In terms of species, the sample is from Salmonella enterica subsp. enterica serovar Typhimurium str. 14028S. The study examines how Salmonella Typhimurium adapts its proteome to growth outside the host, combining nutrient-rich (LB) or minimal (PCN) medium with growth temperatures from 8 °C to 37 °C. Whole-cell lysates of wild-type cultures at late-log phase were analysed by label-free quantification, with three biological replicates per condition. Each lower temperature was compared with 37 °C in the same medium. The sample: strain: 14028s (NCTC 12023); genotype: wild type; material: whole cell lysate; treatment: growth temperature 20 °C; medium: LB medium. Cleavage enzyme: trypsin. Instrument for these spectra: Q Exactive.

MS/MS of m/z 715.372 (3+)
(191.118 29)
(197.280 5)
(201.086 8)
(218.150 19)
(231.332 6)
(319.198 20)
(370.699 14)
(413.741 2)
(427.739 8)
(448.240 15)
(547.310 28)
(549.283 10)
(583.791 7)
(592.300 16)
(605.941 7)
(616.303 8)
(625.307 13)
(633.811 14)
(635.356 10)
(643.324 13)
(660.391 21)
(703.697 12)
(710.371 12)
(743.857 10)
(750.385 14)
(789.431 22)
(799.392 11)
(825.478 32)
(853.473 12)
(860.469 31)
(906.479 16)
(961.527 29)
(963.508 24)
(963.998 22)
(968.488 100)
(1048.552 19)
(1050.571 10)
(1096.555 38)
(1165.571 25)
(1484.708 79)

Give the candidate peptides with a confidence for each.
{"AFDHRLIDQSTAEIVETAK": "99%"}

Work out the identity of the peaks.
218.150	y2
319.198	y3
448.240	y4
547.310	y5
660.391	y6
789.431	y7
860.469	y8
961.527	y9
1048.552	y10
963.508	y17++
370.699	b6++
853.473	b7
968.488	b8
1096.555	b9
592.300	b10++
1484.708	b13
799.392	b14++
963.998	b17++
1165.571	b10-H2O
583.791	b10-NH3++
633.811	b11-H2O++
191.118	a2
825.478	a7
201.086	int. AE

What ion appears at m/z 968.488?
That's b8 at m/z 968.488, in other words the first 8 residues (AFDHRLID), charge 1+.